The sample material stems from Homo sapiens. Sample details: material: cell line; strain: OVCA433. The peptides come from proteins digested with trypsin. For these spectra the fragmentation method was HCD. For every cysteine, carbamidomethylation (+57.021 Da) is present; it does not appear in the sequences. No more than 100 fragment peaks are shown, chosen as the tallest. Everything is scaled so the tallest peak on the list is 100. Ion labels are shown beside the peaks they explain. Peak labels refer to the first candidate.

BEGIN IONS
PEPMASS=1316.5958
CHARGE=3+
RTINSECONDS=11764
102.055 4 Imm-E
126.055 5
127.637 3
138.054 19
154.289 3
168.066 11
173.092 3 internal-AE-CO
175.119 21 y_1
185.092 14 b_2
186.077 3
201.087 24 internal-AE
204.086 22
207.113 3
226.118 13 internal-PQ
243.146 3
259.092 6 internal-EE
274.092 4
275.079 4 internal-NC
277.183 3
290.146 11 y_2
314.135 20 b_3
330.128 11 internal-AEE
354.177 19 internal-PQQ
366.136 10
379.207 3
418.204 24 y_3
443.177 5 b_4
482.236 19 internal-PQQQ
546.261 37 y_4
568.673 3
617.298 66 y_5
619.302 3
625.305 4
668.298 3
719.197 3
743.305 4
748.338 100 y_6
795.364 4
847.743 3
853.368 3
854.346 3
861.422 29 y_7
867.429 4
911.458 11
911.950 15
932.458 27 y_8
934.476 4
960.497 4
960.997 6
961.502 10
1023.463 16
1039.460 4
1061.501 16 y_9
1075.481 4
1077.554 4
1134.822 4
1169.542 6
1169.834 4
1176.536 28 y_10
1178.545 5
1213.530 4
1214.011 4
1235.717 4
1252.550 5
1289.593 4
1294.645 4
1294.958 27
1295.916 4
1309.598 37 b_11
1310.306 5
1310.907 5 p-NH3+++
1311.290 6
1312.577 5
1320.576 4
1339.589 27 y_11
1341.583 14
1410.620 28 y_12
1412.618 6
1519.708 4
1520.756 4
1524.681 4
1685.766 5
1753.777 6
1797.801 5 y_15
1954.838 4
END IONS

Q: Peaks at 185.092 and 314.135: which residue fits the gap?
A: The distance between the peaks is 129.043, which fits the residue mass of glutamate (E), 129.043.

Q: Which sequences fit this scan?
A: (ac)-AAEEPQQQKQEPLGSDSEGVNCLAYDEAIMAQQDR
Confidence: confident, 99%

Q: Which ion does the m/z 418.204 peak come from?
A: mz=418.204; ion=y_3; description=the last 3 residues (QDR), charge 1+

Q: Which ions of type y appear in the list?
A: y1, y2, y3, y4, y5, y6, y7, y8, y9, y10, y11, y12 and y15.